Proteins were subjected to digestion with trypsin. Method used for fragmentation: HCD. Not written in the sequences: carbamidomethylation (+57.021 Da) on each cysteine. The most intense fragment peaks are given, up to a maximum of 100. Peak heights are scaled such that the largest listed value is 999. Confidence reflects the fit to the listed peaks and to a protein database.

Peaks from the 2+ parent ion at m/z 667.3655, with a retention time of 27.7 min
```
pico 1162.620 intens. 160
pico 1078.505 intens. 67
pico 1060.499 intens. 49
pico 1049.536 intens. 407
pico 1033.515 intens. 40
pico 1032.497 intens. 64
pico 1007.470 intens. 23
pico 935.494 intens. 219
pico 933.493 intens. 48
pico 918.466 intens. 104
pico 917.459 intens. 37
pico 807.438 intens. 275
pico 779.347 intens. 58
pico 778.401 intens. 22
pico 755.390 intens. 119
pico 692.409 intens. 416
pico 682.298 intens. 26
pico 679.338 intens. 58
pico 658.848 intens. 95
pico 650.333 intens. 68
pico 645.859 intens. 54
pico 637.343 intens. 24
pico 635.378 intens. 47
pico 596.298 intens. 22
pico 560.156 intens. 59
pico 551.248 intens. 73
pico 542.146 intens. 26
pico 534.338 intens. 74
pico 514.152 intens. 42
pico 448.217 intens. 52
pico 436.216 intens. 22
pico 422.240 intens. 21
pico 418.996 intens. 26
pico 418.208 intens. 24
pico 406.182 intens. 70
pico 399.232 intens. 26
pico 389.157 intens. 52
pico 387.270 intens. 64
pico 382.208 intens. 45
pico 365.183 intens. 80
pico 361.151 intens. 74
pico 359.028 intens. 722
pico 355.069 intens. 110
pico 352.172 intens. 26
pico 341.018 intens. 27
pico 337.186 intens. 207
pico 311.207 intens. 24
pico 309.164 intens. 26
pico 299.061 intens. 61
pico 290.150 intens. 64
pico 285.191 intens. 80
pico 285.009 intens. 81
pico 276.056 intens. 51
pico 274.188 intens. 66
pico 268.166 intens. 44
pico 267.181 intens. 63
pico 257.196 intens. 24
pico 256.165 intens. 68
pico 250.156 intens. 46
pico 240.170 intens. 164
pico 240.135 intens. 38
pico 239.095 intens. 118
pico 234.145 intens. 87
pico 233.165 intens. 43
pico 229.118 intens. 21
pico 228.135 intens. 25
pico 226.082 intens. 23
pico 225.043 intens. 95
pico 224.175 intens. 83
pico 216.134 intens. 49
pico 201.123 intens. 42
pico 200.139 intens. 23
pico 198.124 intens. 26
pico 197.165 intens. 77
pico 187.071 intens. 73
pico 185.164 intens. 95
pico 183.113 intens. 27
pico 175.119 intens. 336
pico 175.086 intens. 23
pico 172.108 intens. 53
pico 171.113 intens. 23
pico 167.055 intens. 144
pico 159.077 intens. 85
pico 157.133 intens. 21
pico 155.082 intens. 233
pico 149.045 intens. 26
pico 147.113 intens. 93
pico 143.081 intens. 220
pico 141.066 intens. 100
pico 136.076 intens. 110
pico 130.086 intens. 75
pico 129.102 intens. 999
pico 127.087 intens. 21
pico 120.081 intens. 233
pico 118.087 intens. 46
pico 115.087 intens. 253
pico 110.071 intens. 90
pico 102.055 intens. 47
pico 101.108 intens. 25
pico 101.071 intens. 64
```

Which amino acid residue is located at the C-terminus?
Arginine (R).

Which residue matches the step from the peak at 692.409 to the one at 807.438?
A gap of 115.029 fits aspartate (D), residue mass 115.027.

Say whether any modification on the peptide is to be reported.
Yes. What should be reported: carbamylation on the N-terminus.

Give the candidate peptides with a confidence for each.
[Carbamyl]-KINQDGTFLVR
Probability: 0.99
Runners-up: none

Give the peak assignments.
  101.071 imm Q
  101.108 imm K
  120.081 imm F
  172.108 b(1)
  175.119 y(1)
  257.196 a(2)
  267.181 b(2)-H2O
  268.166 b(2)-NH3
  274.188 y(2)
  285.191 b(2)
  382.208 b(3)-NH3
  387.270 y(3)
  399.232 b(3)
  534.338 y(4)
  658.848 precursor-NH3^2
  692.409 y(6)
  807.438 y(7)
  918.466 y(8)-NH3
  935.494 y(8)
  1049.536 y(9)
  1162.620 y(10)

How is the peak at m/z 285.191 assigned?
What appears at m/z 285.191 is b(2), namely the first 2 residues (KI), charge 1+.

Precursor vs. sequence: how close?
The theoretical value, m/z 667.3648, yields a relative error of +1.1 ppm.